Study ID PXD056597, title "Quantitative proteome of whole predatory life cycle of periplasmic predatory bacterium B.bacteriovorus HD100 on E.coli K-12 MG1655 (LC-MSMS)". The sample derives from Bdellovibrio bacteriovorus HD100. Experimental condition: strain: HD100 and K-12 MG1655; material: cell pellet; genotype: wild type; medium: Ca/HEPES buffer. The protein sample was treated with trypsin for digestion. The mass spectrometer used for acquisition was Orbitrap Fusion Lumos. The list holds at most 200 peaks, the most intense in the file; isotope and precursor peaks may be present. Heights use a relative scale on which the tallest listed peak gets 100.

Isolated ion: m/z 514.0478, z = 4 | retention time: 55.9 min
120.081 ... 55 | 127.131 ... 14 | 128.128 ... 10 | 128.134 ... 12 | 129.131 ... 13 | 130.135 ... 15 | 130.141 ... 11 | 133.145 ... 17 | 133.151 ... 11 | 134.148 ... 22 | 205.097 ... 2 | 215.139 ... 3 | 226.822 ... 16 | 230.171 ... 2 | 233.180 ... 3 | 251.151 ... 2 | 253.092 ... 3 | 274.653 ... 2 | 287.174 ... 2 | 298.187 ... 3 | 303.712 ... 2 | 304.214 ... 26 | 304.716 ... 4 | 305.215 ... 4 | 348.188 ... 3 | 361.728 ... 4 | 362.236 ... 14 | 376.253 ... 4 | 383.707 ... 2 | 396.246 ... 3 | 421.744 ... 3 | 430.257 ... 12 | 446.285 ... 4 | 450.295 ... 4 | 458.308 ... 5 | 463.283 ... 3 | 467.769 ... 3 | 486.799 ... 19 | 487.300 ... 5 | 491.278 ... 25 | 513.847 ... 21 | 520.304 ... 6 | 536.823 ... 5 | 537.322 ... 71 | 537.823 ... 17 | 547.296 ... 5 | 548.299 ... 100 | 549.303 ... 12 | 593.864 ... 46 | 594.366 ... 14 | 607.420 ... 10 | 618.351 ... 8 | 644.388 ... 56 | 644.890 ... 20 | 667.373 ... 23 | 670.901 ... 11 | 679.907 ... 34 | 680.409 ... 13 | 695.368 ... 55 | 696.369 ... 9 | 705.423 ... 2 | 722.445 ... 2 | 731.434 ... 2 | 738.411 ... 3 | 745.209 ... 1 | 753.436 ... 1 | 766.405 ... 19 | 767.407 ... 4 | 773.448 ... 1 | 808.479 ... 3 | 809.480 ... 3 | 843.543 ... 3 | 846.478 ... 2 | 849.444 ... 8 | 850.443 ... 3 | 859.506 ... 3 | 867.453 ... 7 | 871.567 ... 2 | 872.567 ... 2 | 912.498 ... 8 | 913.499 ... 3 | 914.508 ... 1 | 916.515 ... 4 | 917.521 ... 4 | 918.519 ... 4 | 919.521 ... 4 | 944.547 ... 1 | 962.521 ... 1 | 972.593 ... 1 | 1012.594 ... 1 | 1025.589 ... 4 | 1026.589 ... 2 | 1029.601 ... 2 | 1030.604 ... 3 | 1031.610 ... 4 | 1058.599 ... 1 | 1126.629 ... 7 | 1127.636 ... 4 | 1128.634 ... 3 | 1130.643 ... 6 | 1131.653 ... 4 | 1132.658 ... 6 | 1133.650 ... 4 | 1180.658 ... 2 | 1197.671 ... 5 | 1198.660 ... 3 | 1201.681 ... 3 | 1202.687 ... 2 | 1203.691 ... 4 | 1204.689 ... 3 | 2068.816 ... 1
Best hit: [TMTpro]-GEGFATLTIHDK[TMTpro]R
Match confidence: secure
Competing matches: none
Modified residues: a TMTpro tag on the N-terminus and a TMTpro tag on K12; Elemental formula: C79[13C]14H151N21[15N]4O26; Backbone bonds with an ion: 11 of 12; Species: Bdellovibrio bacteriovorus; Residues the ladder does not order: K12-R13
Peak labels:
548.299,b3
537.322,y6²⁺
644.388,y8²⁺
120.081,imm. F
695.368,b4
593.864,y7²⁺
679.907,y9²⁺
304.214,y2²⁺
491.278,b2
667.373,a4
134.148,reporter
644.890,y8²⁺+i
486.799,y5²⁺
766.405,b5
133.145,reporter
537.823,y6²⁺+i
130.135,reporter
362.236,b1
594.366,y7²⁺+i
127.131,reporter
129.131,reporter
680.409,y9²⁺+i
430.257,y4²⁺
549.303,b3+i
128.134,reporter
130.141,reporter
133.151,reporter
670.901,y9-H2O²⁺
607.420,y2
128.128,reporter
696.369,b4+i
849.444,b6-H2O
867.453,b6
520.304,a3
487.300,y5²⁺+i
361.728,y3²⁺
767.407,b5+i
305.215,cleaved tag
304.716,y2²⁺+i
859.506,y4
463.283,a2
421.744,y4-NH3²⁺
215.139,TL internal
738.411,a5
396.246,y7³⁺
253.092,HD internal
850.443,b6-H2O+i
846.478,y12²⁺
705.423,y3-NH3
722.445,y3
287.174,y4³⁺
205.097,GF internal
251.151,IH internal
753.436,y10²⁺
962.521,b7-H2O
972.593,y5
Likely also present: [TMTpro]-AQNLNVHLIGR (3+), giving y4 458.308, b3 618.351, b4 731.434, y7 808.479, b6 944.547